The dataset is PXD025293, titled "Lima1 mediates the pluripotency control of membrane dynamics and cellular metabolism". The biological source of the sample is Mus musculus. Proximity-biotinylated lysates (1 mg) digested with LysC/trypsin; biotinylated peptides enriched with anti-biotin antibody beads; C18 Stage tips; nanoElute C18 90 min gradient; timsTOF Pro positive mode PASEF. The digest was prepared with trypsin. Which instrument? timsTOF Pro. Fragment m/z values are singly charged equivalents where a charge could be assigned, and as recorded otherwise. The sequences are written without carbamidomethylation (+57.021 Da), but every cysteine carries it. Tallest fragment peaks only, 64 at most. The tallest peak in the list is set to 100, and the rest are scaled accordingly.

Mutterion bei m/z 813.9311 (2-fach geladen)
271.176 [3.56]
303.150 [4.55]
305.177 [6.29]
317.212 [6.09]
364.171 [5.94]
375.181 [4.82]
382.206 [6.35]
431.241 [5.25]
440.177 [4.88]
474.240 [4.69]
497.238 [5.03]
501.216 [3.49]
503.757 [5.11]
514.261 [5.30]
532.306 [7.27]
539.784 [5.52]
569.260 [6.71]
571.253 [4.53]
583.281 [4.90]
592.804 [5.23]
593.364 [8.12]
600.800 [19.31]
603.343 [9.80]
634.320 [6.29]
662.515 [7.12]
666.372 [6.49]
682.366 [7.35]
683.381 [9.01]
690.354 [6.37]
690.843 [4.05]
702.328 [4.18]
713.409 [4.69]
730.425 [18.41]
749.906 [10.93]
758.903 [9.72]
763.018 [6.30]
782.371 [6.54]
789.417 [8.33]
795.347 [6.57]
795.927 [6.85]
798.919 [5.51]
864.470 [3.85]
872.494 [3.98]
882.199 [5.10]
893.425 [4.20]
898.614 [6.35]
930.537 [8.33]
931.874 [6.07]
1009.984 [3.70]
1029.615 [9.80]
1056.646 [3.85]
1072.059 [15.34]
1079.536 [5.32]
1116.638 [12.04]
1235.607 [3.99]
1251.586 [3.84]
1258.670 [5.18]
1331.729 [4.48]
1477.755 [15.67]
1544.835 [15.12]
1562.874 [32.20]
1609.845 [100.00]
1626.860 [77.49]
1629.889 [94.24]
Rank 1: QAM[Oxidation]HSLQVLAQVTGK
Assignment confidence: high, 90%
Modifications: oxidation on M3
Monoisotopic mass: 1625.8559 Da
Precursor error: -5.1 ppm
Intensity explained: 18%
Bonds covered: 5 of 14
Protein match: Transformation/transcription domain-associated protein (Trrap, A0A1D5RLL4)
Position in protein: 1260-1274
Measured neutral mass: 1625.848 Da
Order not fixed by the main ion series: A2-S5, L6-L9, Q11-V12, T13-K15
Peak assignments: y3 305.18 | b9-H2O 2+ 503.76 | y5 532.31 | y6 603.34 | y14 2+ 749.91 | b7-NH3 795.35 | b8-H2O 893.43 | y10 1056.65 | p 1626.86